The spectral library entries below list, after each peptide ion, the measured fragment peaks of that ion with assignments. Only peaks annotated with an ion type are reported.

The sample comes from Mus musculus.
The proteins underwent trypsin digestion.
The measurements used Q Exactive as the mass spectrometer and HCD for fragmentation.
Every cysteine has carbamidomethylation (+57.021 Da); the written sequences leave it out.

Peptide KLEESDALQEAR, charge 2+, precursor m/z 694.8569
175.119 [15.4] [y1]
246.154 [35.7] [y2]
503.251 [16.5] [y4]
687.369 [40.4] [y6]
889.426 [64.8] [y8]
1018.466 [47.8] [y9]
1147.518 [100.0] [y10]
1260.596 [72.8] [y11]
P(correct): 99%

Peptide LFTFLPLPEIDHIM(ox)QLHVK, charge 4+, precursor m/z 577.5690
233.164 [55.6] [a2]
246.180 [11.1] [y2]
261.158 [28.2] [b2]
340.185 [11.2] [internal LPE]
344.198 [30.2] [b3-H2O]
362.207 [39.3] [b3]
378.179 [24.5] [internal FTF-H2O]
383.240 [28.2] [y3]
396.193 [12.7] [internal FTF]
455.214 [32.2] [internal PEID]
481.279 [13.0] [a4]
491.265 [25.7] [b4-H2O]
496.318 [9.6] [y4]
509.274 [23.1] [b4]
568.805 [9.0] [y9++]
592.271 [34.1] [internal PEIDH]
604.349 [33.6] [b5-H2O]
622.359 [47.0] [b5]
625.331 [9.1] [y10++]
701.398 [9.9] [b6-H2O]
705.354 [21.9] [internal PEIDHI]
719.410 [11.5] [b6]
738.383 [100.0] [y12++]
771.413 [8.1] [y6]
811.450 [10.5] [y14-CH4SO++]
820.501 [11.5] [y7-CH4SO]
843.461 [8.2] [y14++]
843.966 [10.6] [y14++ isotope]
884.509 [12.6] [y7]
957.565 [11.7] [y8-CH4SO]
1021.564 [9.9] [y8]
1072.582 [10.1] [b18-NH3++]
1136.592 [11.8] [y9]
P(correct): 99%